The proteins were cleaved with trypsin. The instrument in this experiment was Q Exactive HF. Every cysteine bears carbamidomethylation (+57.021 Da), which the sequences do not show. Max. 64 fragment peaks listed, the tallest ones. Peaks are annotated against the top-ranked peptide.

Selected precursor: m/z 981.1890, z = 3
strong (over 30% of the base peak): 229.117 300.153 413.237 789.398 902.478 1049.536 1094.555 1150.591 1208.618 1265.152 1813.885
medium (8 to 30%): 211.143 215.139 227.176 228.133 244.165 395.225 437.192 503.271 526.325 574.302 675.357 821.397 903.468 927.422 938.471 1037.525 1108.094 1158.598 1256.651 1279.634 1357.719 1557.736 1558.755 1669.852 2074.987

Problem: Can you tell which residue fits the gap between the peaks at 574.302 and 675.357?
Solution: Peak-to-peak difference 101.055; matches threonine (T), residue mass 101.048.

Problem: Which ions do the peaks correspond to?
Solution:
| m/z | ion |
|---|---|
| 503.271 | y4 |
| 574.302 | y5 +A |
| 675.357 | y6 +T |
| 789.398 | y7 +N |
| 902.478 | y8 +L |
| 1049.536 | y9 +F |
| 1150.591 | y10 +T |
| 1279.634 | y11 +E |
| 1557.736 | y13 +DY |
| 1813.885 | y16 +GAK |
| 1037.525 | y18^2 +FL |
| 1208.618 | y21^2 +TQI |
| 1265.152 | y22^2 +L |
| 229.117 | b2 +EV |
| 300.153 | b3 +A |
| 413.237 | b4 +L |
| 526.325 | b5 +L |
| 1256.651 | y22-17^2 |
| 395.225 | b4-18 |
| 215.139 | int(LT) |
| 227.176 | int(LL) |
| 228.133 | int(LN) |

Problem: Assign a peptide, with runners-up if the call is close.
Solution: EVALLTQIFLGAKDYETFLNTAAWAR
Probability: 0.99

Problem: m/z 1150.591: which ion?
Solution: For m/z 1150.591, the assignment is y10: the last 10 residues (TFLNTAAWAR), charge 1+.

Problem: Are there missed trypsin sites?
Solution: Uncut after K13; total 1.